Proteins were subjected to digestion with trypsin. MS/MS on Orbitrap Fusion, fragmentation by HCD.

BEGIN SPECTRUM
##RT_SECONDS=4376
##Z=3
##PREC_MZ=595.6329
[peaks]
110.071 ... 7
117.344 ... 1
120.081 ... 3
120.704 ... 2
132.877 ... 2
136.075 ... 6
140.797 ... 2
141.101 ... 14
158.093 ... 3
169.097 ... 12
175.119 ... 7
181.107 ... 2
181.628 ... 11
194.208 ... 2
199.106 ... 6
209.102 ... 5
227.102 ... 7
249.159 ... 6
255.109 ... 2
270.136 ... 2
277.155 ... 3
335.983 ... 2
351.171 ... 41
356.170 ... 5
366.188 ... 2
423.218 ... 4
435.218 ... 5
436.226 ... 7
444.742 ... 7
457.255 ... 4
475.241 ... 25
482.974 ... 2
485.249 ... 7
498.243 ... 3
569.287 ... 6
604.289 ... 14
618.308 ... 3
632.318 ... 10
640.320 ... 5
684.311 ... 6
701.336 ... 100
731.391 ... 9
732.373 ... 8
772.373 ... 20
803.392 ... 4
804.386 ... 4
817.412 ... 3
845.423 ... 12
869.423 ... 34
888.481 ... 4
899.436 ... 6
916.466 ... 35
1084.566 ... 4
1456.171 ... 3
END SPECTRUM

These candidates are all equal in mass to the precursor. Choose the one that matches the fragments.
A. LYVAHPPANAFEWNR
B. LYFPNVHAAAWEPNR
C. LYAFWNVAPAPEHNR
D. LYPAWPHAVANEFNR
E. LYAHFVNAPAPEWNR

LYAHFVNAPAPEWNR, option E. The b and y ion matches total 4 for A, 7 for B, 2 for C, 3 for D and 16 for E.

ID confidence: secure
Ion assignments:
H immonium: 110.07
F immonium: 120.08
Y immonium: 136.08
int(AP-CO): 141.10
y1-NH3: 158.09
int(AP): 169.10
y1: 175.12
int(AH-CO): 181.11
int(PE-CO): 199.11
int(AH): 209.10
int(PE): 227.10
a2: 249.16
b2: 277.16
y5²⁺: 351.17
int(AHF): 356.17
b7²⁺: 423.22
y7²⁺: 435.22
a4: 457.26
y3: 475.24
b4: 485.25
int(HFVN): 498.24
y4: 604.29
b5: 632.32
y5-NH3: 684.31
y5: 701.34
b6: 731.39
y6: 772.37
b7: 845.42
y7: 869.42
b8-NH3: 899.44
b8: 916.47
b10: 1084.57